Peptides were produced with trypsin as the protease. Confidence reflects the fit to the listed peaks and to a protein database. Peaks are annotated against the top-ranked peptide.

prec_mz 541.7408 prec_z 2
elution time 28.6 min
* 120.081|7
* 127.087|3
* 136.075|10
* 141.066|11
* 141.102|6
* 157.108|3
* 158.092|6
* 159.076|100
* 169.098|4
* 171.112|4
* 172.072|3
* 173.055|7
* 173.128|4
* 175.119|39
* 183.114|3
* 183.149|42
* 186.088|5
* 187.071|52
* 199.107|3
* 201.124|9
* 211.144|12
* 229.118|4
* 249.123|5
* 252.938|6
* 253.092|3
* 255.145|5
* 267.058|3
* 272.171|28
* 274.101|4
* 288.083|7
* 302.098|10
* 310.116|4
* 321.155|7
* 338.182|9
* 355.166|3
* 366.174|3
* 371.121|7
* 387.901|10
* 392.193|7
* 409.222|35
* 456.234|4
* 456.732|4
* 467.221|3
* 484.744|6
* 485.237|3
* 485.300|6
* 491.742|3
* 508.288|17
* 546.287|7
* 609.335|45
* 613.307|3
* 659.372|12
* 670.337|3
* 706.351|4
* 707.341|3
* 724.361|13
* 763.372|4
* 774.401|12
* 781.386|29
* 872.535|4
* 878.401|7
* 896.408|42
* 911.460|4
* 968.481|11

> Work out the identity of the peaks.
y1 +R 175.119, y2 +Y 338.182, y3 +A 409.222, y4 +V 508.288, y5 +T 609.335, y6 +D 724.361, y7 +G 781.386, y8 +D 896.408, b2 +DA 187.071, b3 +D 302.098, y1-H2O 157.108, y1-NH3 158.092, y2-NH3 321.155, y3-NH3 392.193, y6-H2O 706.351, y6-NH3 707.341, y7-H2O 763.372, y8-H2O 878.401, a2 159.076, a3 274.101, int VA 171.112, int DG 173.055, int TV-CO 173.128, int TV-H2O 183.114, int TV 201.124, int DGD 288.083, immonium Y 136.075

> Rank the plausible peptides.
#1 DADGDTVAYR (prob. 0.99)

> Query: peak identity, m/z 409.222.
The annotation at m/z 409.222 is y3, which stands for the last 3 residues (AYR), charge 1+.

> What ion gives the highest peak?
The annotation at m/z 159.076 is a2, which stands for the first 2 residues (DA), charge 1+, minus CO.